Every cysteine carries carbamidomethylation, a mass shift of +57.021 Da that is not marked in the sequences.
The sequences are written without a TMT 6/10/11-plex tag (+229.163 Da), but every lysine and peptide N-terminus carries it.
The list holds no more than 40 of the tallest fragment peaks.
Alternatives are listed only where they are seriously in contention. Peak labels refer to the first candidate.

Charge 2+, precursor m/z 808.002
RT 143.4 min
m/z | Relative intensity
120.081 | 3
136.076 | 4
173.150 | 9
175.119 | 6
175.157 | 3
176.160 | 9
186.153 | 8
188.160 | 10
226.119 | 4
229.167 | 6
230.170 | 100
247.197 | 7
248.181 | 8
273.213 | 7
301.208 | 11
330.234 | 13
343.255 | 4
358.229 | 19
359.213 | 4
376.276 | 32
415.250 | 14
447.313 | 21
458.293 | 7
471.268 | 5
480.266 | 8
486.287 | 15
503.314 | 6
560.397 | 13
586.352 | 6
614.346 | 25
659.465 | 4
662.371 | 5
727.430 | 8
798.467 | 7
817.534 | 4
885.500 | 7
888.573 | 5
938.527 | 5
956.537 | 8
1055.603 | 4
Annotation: cleaved tag 230.170 | a1 330.234 | b1 358.229 | y1 376.276 | b2 415.250 | y2 447.313 | a3 458.293 | b3 486.287 | y3 560.397 | a4 586.352 | b4 614.346 | y4 659.465 | b5 727.430 | b6 798.467 | y6 817.534 | b7 885.500 | y7 888.573 | b8-18 938.527 | b8 956.537 | b9 1055.603
Suggested sequence: QGAQLASAVLAK, secure
PTMs: only the fixed ones
Monoisotopic mass: 1613.9870 Da
Intensity explained: 72%
Cleavages seen: 11 of 11
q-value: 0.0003
Protein's organism: Emiliania huxleyi
Precursor neutral mass: 1613.989 Da
Residues the ladder does not order: none

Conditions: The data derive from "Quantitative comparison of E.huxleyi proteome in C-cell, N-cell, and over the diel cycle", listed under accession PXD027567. Sample from Emiliania huxleyi. The peptides result from digestion with trypsin. MS2 spectra: HCD, acquired on Q Exactive HF.